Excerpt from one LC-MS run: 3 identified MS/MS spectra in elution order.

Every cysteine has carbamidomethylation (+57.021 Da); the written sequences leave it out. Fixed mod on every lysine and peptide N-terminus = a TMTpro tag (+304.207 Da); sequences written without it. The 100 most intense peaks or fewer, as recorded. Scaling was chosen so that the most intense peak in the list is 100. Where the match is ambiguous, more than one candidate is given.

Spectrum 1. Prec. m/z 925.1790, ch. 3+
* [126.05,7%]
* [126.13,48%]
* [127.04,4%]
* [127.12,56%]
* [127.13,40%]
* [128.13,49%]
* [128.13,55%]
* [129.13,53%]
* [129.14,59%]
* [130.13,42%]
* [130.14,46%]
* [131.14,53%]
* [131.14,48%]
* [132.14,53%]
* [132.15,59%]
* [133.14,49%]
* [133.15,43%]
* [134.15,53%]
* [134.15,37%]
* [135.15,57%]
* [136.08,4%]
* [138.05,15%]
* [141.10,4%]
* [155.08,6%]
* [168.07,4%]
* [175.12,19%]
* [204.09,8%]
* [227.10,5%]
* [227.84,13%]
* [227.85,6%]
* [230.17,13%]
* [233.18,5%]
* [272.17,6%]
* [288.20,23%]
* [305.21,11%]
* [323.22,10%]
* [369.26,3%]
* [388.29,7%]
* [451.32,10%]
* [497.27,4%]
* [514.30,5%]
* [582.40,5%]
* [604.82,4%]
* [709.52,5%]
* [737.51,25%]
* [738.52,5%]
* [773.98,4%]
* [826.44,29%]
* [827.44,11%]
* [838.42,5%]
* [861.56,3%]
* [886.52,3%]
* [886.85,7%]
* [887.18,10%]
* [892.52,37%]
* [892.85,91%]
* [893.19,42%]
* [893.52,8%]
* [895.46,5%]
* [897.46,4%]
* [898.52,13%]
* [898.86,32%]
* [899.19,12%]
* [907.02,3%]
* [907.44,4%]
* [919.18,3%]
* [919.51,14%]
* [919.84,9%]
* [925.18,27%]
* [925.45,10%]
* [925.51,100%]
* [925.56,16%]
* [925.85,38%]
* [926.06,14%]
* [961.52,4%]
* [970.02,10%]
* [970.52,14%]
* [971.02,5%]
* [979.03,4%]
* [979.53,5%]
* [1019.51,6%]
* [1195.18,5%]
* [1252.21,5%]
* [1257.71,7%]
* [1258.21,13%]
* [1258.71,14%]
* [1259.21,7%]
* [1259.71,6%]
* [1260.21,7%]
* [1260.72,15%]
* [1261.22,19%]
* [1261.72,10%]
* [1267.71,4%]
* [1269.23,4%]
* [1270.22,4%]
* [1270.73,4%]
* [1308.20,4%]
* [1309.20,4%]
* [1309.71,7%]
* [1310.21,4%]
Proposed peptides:
1. KPGPPLSPEIRS[Phospho]PAGSPELR (confidence 0.99)
Formula: C108[13C]14H204N29[15N]4O37P
Taxon: Homo sapiens
Marked peaks: 892.85 p-H3PO4^3 13C | 129.14 reporter ion | 132.15 reporter ion | 135.15 reporter ion | 127.12 reporter ion | 128.13 reporter ion | 132.14 reporter ion | 134.15 reporter ion | 131.14 reporter ion | 129.13 reporter ion | 128.13 reporter ion | 133.14 reporter ion | 131.14 reporter ion | 126.13 reporter ion | 130.14 reporter ion | 133.15 reporter ion | 130.13 reporter ion | 893.19 p-H3PO4^3 13C2 | 127.13 reporter ion | 134.15 reporter ion | 892.52 p-H3PO4^3 | 826.44 y8 | 925.18 p^3 | 737.51 b1 | 288.20 y2 | 175.12 y1 | 970.52 y19-H3PO4^2 13C | 919.51 p-NH3^3 | 827.44 y8 13C | 305.21 whole tag | 970.02 y19-H3PO4^2 | 919.84 p-NH3^3 13C | 893.52 p-H3PO4^3 13C3 | 895.46 y9-H3PO4 | 738.52 b1 13C | 514.30 y4 | 971.02 y19-H3PO4^2 13C2 | 709.52 a1 | 497.27 y4-NH3 | 369.26 b1^2 | 919.18 p-H2O^3

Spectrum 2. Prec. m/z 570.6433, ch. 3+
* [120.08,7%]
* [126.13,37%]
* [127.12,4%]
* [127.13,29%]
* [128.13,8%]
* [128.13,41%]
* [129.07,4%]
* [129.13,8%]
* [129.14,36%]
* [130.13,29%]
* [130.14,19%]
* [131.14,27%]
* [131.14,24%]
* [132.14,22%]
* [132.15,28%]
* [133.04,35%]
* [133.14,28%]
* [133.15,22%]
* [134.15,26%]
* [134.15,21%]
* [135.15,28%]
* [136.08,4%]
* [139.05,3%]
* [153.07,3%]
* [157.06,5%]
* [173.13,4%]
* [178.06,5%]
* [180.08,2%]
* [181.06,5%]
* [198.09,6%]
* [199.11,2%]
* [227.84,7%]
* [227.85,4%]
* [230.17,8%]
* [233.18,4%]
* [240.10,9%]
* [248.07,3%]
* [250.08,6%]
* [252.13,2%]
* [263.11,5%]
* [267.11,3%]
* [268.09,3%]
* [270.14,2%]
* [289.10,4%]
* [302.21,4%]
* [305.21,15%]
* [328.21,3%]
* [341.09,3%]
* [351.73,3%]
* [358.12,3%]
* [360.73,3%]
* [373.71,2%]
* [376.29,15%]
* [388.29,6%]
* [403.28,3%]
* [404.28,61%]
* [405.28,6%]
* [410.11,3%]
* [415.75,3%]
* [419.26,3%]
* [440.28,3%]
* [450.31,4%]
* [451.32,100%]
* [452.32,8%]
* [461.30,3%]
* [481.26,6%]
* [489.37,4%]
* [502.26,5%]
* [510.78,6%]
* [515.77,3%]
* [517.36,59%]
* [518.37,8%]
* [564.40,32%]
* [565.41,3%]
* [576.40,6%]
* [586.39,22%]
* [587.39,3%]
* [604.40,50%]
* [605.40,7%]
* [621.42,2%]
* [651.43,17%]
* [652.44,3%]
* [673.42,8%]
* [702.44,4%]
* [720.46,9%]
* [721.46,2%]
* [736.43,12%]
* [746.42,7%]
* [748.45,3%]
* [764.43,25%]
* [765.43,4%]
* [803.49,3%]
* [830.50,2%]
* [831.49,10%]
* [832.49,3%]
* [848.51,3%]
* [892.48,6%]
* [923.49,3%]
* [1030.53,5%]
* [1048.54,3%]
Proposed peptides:
1. VLSCQS[Phospho]SLK (confidence 0.99)
Formula: C58[13C]14H127N14[15N]4O24PS
Taxon: Homo sapiens
Marked peaks: 451.32 y1 | 404.28 b1 | 517.36 b2 | 604.40 b3 | 128.13 reporter ion | 126.13 reporter ion | 129.14 reporter ion | 133.04 imm C(cam) | 564.40 y2 | 127.13 reporter ion | 130.13 reporter ion | 135.15 reporter ion | 132.15 reporter ion | 133.14 reporter ion | 131.14 reporter ion | 134.15 reporter ion | 764.43 b4 | 131.14 reporter ion | 586.39 b3-H2O | 132.14 reporter ion | 133.15 reporter ion | 134.15 reporter ion | 130.14 reporter ion | 651.43 y3 | 305.21 whole tag | 376.29 a1 | 736.43 a4 | 720.46 y4-H3PO4 | 129.13 reporter ion | 518.37 b2 13C | 128.13 reporter ion | 452.32 y1 13C | 605.40 b3 13C | 746.42 b4-H2O | 892.48 b5 | 576.40 a3 | 405.28 b1 13C | 127.12 reporter ion | 765.43 b4 13C | 489.37 a2 | 289.10 internal CQ | 248.07 internal SC | 587.39 b3-H2O 13C | 848.51 y5-H3PO4 | 360.73 y4-H3PO4^2 | 565.41 y2 13C | 1048.54 b7-H3PO4 | 652.44 y3 13C | 721.46 y4-H3PO4 13C

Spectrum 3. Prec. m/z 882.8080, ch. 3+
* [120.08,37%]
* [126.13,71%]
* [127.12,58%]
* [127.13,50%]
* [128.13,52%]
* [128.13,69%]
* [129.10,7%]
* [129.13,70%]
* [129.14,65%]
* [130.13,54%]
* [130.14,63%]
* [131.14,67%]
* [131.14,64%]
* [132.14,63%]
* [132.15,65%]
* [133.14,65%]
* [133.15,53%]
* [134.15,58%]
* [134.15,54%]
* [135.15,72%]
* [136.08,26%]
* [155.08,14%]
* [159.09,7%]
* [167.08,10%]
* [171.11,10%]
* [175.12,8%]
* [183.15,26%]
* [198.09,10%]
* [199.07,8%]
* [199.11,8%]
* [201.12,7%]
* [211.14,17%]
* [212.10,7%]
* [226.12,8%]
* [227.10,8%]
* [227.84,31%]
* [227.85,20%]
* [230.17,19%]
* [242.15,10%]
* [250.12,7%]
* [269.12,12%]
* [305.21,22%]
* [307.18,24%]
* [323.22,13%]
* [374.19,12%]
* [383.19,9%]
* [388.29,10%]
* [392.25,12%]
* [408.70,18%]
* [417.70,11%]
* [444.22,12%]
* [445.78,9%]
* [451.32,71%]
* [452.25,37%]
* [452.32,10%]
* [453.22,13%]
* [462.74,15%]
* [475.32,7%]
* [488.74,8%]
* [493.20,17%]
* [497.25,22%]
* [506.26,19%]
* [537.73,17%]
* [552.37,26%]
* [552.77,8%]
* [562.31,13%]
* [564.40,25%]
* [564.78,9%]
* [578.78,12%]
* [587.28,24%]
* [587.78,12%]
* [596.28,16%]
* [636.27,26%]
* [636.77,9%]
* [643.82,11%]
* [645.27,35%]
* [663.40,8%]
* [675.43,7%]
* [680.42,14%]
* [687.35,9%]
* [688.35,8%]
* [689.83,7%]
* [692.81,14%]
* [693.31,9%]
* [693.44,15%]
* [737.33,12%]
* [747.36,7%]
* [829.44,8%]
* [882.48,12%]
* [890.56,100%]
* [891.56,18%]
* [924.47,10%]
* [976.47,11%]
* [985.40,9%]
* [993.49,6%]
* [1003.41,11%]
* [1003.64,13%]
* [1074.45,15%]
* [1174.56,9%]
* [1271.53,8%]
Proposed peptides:
1. M[Oxidation]PS[Phospho]ESAAQSLAVALPLQTK (confidence 0.98)
Formula: C100[13C]14H195N24[15N]4O38PS
Taxon: Homo sapiens
Marked peaks: 890.56 y5 | 135.15 reporter ion | 451.32 y1 | 126.13 reporter ion | 129.13 reporter ion | 128.13 reporter ion | 131.14 reporter ion | 132.15 reporter ion | 129.14 reporter ion | 133.14 reporter ion | 131.14 reporter ion | 130.14 reporter ion | 132.14 reporter ion | 127.12 reporter ion | 134.15 reporter ion | 130.13 reporter ion | 134.15 reporter ion | 133.15 reporter ion | 128.13 reporter ion | 127.13 reporter ion | 452.25 b1 | 552.37 y2 | 305.21 whole tag | 891.56 y5 13C | 1074.45 b7 | 680.42 y3 | 1003.64 y6 | 1003.41 b6 | 976.47 b7-H3PO4 | 242.15 internal AVA | 452.32 y1 13C | 445.78 y5^2 | 985.40 b6-H2O | 1271.53 b9-H2O | 663.40 y3-NH3 | 747.36 b4-H3PO4

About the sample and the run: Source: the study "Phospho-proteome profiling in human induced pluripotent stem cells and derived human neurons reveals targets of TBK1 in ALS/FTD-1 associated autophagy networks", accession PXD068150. The sample is from Homo sapiens. The study identifies TBK1 phosphorylation targets linked to ALS/FTD by comparing isogenic induced pluripotent stem cell lines with different TBK1 genotypes, both as proliferating stem cells and as induced excitatory neurons. Samples were multiplexed with TMTpro 18-plex labels and analysed by phosphoproteomics normalised to protein abundance. Recorded for this sample: method: TMTpro 18-plex, Orbitrap HCD MS2. Cleaved with trypsin. Precursors were fragmented using HCD.